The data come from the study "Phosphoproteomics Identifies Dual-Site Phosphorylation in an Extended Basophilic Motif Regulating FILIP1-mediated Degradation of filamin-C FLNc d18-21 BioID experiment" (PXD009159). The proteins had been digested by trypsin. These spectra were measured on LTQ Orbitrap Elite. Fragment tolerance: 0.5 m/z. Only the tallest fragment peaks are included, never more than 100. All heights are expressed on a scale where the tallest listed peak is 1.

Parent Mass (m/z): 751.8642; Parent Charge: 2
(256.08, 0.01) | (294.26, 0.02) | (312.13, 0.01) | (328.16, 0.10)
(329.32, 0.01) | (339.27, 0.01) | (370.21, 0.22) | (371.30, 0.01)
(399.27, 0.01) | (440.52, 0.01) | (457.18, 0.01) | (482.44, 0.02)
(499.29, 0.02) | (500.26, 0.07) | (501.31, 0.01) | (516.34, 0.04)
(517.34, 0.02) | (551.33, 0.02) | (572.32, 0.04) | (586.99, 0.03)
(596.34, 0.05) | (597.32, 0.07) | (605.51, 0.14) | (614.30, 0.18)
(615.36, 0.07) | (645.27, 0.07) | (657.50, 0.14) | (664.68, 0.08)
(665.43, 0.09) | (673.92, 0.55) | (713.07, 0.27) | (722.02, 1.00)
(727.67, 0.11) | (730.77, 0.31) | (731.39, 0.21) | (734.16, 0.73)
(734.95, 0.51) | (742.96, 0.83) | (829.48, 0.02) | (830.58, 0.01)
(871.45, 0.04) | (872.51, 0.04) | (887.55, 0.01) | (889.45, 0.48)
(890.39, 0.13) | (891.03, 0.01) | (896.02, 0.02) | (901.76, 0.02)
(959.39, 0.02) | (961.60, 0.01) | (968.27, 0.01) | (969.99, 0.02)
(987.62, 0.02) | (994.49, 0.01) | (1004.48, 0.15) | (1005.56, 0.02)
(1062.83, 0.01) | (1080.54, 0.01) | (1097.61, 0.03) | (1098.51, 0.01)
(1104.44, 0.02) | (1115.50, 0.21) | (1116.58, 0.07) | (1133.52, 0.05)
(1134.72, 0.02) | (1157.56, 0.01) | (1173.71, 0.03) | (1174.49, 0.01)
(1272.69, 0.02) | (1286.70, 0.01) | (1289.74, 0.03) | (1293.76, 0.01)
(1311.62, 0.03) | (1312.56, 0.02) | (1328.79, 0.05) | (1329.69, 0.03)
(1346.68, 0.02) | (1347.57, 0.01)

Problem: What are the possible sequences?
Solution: GRREDYAAGQSHR [0.99]

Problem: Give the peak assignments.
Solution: 328.16 y6^2 | 370.21 b3 | 371.30 b3 iso1 | 499.29 b4 | 596.34 b5-18 | 597.32 b5-17 | 614.30 b5 | 615.36 b5 iso1 | 645.27 y11^2 | 742.96 prec-18^2 | 871.45 y8-18 | 872.51 y8-17 | 889.45 y8 | 890.39 y8 iso1 | 1004.48 y9 | 1005.56 y9 iso1 | 1104.44 b10 | 1115.50 y10-18 | 1133.52 y10 | 1173.71 b11-18 | 1272.69 y11-17 | 1289.74 y11 | 1311.62 b12-17 | 1312.56 b12-17 iso1 | 1328.79 b12 | 1329.69 b12 iso1